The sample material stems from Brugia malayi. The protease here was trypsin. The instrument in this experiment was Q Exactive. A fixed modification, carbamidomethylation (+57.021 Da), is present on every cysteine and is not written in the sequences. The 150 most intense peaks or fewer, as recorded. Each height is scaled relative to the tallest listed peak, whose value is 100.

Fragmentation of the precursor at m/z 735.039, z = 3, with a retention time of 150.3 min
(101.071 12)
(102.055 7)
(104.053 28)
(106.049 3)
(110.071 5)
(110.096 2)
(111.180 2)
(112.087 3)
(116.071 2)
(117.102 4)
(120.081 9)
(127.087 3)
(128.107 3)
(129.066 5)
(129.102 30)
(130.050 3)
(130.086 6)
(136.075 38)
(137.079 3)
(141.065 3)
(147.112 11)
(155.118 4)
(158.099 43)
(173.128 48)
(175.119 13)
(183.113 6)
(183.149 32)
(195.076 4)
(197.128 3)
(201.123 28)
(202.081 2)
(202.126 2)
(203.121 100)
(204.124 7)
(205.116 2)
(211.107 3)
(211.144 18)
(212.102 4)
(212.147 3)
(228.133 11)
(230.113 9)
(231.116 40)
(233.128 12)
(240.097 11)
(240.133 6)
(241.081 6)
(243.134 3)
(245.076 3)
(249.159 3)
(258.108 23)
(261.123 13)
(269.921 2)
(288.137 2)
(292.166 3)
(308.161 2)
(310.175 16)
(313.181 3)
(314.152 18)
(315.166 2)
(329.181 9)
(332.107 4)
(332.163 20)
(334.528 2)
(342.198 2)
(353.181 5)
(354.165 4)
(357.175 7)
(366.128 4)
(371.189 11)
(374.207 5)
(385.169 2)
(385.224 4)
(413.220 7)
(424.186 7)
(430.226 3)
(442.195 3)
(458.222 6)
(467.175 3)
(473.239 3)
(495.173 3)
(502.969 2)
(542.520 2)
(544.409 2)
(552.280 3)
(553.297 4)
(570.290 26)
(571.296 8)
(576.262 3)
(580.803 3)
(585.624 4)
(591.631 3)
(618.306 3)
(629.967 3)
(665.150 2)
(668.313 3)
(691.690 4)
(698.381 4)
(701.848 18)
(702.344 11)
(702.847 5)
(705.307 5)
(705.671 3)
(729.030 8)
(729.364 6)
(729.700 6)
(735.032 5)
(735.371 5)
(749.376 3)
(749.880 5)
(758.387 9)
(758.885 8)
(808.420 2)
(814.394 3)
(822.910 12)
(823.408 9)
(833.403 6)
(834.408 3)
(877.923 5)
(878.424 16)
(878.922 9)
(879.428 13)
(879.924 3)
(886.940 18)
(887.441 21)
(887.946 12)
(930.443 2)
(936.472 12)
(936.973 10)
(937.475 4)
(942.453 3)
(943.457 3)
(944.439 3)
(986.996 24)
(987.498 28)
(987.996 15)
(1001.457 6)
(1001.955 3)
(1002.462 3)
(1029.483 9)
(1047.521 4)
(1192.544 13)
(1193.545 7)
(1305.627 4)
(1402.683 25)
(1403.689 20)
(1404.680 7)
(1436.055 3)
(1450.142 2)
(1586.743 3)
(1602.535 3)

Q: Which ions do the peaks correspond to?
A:
imm. Q	101.071
imm. E	102.055
imm. M	104.053
y1-H2O	129.102
y1-NH3	130.086
imm. Y	136.075
imm. Y+i	137.079
y1	147.112
internal-VT-CO	173.128
internal-VT-H2O	183.113
internal-LP-CO	183.149
internal-VT	201.123
internal-VT+i	202.126
a2	203.121
a2+i	204.124
internal-LP	211.144
internal-LP+i	212.147
internal-VQ	228.133
internal-QE-CO	230.113
b2	231.116
internal-PY-CO	233.128
internal-QE-H2O	240.097
internal-EL	243.134
internal-DE	245.076
internal-QE	258.108
internal-PY	261.123
y2-H2O	292.166
y2	310.175
b3-H2O	314.152
internal-TVQ	329.181
internal-SDE	332.107
b3	332.163
internal-QEL-H2O	353.181
internal-VQE	357.175
internal-YSD	366.128
internal-QEL	371.189
internal-PIY	374.207
b4-H2O	413.220
internal-PYY	424.186
internal-TVQE	458.222
y3	473.239
internal-YSDE	495.173
y4-H2O	552.280
y4	570.290
y4+i	571.296
internal-PIYSD	576.262
y5	698.381
y11²⁺	701.848
y11²⁺+i	702.344
y11²⁺+2i	702.847
internal-PIYSDE	705.307
prec-H2O³⁺	729.030
prec-H2O³⁺+i	729.364
prec-H2O³⁺+2i	729.700
prec³⁺	735.032
prec³⁺+i	735.371
y12-H2O²⁺	749.376
y12-NH3²⁺	749.880
y12²⁺	758.387
y12²⁺+i	758.885
y13-NH3²⁺	814.394
y13²⁺	822.910
y13²⁺+i	823.408
y14-NH3²⁺	878.424
y14-NH3²⁺+i	878.922
y14-NH3²⁺+2i	879.428
y14-NH3²⁺+3i	879.924
y14²⁺	886.940
y14²⁺+i	887.441
y14²⁺+2i	887.946
y15²⁺	936.472
y15²⁺+i	936.973
y15²⁺+2i	937.475
y7	942.453
y7+i	943.457
y16²⁺	986.996
y16²⁺+i	987.498
y16²⁺+2i	987.996
y8	1029.483
y9	1192.544
y9+i	1193.545
y10	1305.627
y11	1402.683
y11+i	1403.689

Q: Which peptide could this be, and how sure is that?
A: MVTVQELPIYSDEKPYYK
Certainty: high, 99%

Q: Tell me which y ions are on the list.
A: y1, y2, y3, y4, y5, y7, y8, y9, y10, y11, y12, y13, y14, y15 and y16.

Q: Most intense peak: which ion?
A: What appears at m/z 203.121 is a2, namely the first 2 residues (MV), charge 1+, minus CO.

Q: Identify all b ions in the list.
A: b2 and b3.

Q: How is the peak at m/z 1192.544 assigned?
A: m/z 1192.544 represents y9, namely the last 9 residues (YSDEKPYYK), charge 1+.